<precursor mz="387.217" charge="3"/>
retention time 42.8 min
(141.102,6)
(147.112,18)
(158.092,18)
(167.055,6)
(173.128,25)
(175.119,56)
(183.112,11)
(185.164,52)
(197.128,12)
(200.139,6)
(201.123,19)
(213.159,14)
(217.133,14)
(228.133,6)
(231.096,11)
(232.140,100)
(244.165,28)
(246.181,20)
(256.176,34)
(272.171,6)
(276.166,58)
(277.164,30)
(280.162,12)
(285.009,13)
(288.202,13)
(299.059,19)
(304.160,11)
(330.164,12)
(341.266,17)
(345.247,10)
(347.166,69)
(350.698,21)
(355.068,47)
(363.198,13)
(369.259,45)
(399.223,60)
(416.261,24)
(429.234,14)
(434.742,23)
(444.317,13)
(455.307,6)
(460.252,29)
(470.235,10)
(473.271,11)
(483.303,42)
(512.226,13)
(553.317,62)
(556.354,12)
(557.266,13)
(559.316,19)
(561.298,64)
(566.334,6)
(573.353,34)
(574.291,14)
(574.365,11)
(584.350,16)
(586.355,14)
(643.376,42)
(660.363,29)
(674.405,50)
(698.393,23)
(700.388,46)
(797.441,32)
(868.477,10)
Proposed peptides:
- YKAPFHQLR: confident
Chemical formula: C55H82N16O12
Explained intensity: 27%
Bond coverage: 7 of 8
Measured neutral mass: 1158.629 Da
Peaks accounted for: 158.092 [y1-NH3], 175.119 [y1], 277.164 [y4++], 288.202 [y2], 350.698 [y5++], 363.198 [b3], 399.223 [y6++], 416.261 [y3], 434.742 [y7++], 460.252 [b4], 553.317 [y4], 700.388 [y5], 797.441 [y6], 868.477 [y7]
Likely also present: VTEVVVK, 2+, precursor 387.24. Ions: 147.112 [y1], 201.123 [b2], 246.181 [y2], 330.164 [b3], 345.247 [y3], 429.234 [b4], 444.317 [y4], 674.405 [y6]

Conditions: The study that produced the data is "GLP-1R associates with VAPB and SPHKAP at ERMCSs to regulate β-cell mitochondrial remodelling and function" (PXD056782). The sample under study is from Rattus norvegicus. Sample conditions: material: beta cell line (insulinoma cells); extract: anti-FLAG co-immunoprecipitate, on-bead tryptic digest. Digestion protease: trypsin. Fragmentation was carried out by HCD, with Q Exactive as the instrument.